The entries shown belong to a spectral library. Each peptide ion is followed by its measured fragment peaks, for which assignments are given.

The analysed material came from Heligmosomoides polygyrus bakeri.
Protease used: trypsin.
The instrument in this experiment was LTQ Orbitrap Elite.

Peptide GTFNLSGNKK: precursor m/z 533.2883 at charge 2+
113.07 10
120.08 100 immonium F
129.10 23 y1-H2O
131.08 23 a2
141.07 5
145.09 5
147.11 18 y1
159.08 25 b2
173.10 7
217.10 5
221.13 10 TF-CO internal
226.12 5
234.12 6 FN-CO internal
249.13 5 TF internal
251.07 11
260.14 5
262.12 32 FN internal
275.21 9 y2
288.13 35 b3-H2O
370.17 5
375.18 10
380.72 12 y7(2+)
387.20 7 SGNK internal
420.19 12 b4
445.74 14 y8-NH3(2+)
446.28 19
454.25 66 y8(2+)
470.21 5
488.25 10
493.76 12
504.78 22 y9(2+)
515.77 12
516.25 12 b5-NH3
524.28 42 p-H2O(2+)
646.39 50 y6
743.41 21 y7-NH3
760.43 69 y7
771.40 6
890.48 13 y8-NH3
907.50 36 y8
Confidence: 99%

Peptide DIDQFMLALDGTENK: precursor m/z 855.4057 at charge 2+
129.09 6
133.06 7
147.11 5
201.12 100 a2
229.12 59 b2
244.09 49 DQ internal
261.15 19 y2
276.13 5 QF internal
344.15 25 b3
357.18 6 IDQ internal
361.17 24
374.13 7
385.18 10
391.16 25 DQF internal
442.26 6
472.20 33 b4
491.25 6 y4
506.19 8
522.20 9 DQFM internal
527.35 6
537.34 7
548.27 40 y5
555.35 9
574.26 8
591.28 11 a5
602.25 7 b5-NH3
619.27 34 b5
635.28 5
650.41 6
663.29 39 y6
674.83 8 y12-H2O(2+)
750.31 12 b6
776.38 46 y7
829.40 5 y8-H2O
847.42 77 y8
960.50 62 y9
1091.54 63 y10
1238.61 43 y11
1366.67 6 y12
1481.69 12 y13
Confidence: 99%

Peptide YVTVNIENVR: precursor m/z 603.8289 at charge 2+
120.08 1
136.08 55 immonium Y
155.12 1
159.09 2
173.13 23 VT-CO internal
175.12 5 y1
183.12 2
201.12 15 VT internal
214.12 2 VN internal
229.12 2
235.14 100 a2
251.07 3
263.14 40 b2
274.19 2 y2
282.18 1
315.17 5 TVN internal
320.16 3
346.18 16 b3-H2O
364.19 16 b3
372.70 2 y6(2+)
388.23 6 y3
417.25 3
428.25 1 TVNI internal
435.25 2
445.25 5 b4-H2O
472.76 1 y8(2+)
513.29 4 y9-H2O(2+)
517.27 18 y4
581.74 2
594.82 5 p-H2O(2+)
630.36 13 y5
727.38 3 y6-NH3
744.40 58 y6
755.37 2
843.47 24 y7
880.43 2
900.49 1
927.50 3 y8-NH3
944.52 90 y8
1043.59 5 y9
Confidence: 99%

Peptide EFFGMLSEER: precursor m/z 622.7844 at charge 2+
102.05 3 a1
104.05 5 immonium M
120.08 71 immonium F
161.07 1 GM-CO internal
175.12 9 y1
177.10 2 FG-CO internal
186.09 2
189.07 2 GM internal
205.10 7 FG internal
217.13 2
223.11 1
231.11 22
249.12 94 a2
259.11 13 b2-H2O
267.15 6 FF-CO internal
277.12 42 b2
287.14 2 y2-NH3
291.12 2
295.14 2 FF internal
304.16 15 y2
315.13 2
336.14 7 FGM internal
352.17 3 FFG internal
378.18 4
380.16 2
382.68 3 y6(2+)
406.18 22 b3-H2O
424.19 2 b3
433.20 8 y3
463.20 39 b4-H2O
481.21 3 b4
484.73 6 y8(2+)
520.24 59 y4
536.25 3
594.24 3 b5-H2O
633.32 64 y5
764.36 26 y6
821.38 100 y7
968.45 73 y8
1115.51 2 y9
Confidence: 99%

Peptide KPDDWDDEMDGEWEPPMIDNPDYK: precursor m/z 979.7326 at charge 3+
102.05 2 immonium E
130.07 7
147.11 2 y1
159.09 21 immonium W
187.08 2
299.10 3
302.10 2 DGE internal
310.18 10 y2
316.13 5 EW internal
522.26 4 y4
546.76 9 y9(2+)
554.27 3 PPMID internal
595.28 100 y10(2+)
636.30 4 y5
652.74 2 b11(2+)
668.31 3 PPMIDN internal
717.26 4 b12(2+)
751.33 5 y6
757.31 2 b6
801.29 2 b13-H2O(2+)
810.30 5 b13(2+)
864.41 4 y7
872.34 3 b7
874.82 5 b14(2+)
880.39 9
995.45 2 y8
1001.38 4 b8
1043.45 2
1092.50 12 y9
1132.42 4 b9
1189.55 49 y10
1247.45 5 b10
1300.59 2 y11-H2O
1304.46 3 b11
1318.60 5 y11
1415.50 2 b12-H2O
1433.52 20 b12
1504.68 2 y12
1619.58 5 b13
1748.63 12 b14
Confidence: 99%